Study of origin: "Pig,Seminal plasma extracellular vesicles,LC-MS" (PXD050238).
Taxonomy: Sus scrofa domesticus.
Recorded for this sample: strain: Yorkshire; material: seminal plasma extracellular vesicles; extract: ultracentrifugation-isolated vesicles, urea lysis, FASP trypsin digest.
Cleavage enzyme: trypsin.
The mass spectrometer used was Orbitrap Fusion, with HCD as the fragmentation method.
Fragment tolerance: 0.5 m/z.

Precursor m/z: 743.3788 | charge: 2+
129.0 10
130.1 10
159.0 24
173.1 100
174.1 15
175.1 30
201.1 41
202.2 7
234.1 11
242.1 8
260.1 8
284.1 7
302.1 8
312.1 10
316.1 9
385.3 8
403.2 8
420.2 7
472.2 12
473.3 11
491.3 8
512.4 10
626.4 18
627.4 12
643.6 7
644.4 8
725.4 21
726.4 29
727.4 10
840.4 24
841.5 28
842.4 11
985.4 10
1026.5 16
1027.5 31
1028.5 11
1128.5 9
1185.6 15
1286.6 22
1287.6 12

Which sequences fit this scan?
{"SLTGTWDVNSLHR": "very strong"}

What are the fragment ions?
imm. W: 159.0
a2: 173.1
y1: 175.1
b2: 201.1
b3-H2O: 284.1
b3: 302.1
y2: 312.1
y4: 512.4
y5: 626.4
y11++: 643.6
y6: 725.4
y7: 840.4
y8: 1026.5

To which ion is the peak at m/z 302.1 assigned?
The peak at m/z 302.1 comes from b3, that is, the first 3 residues (SLT), charge 1+.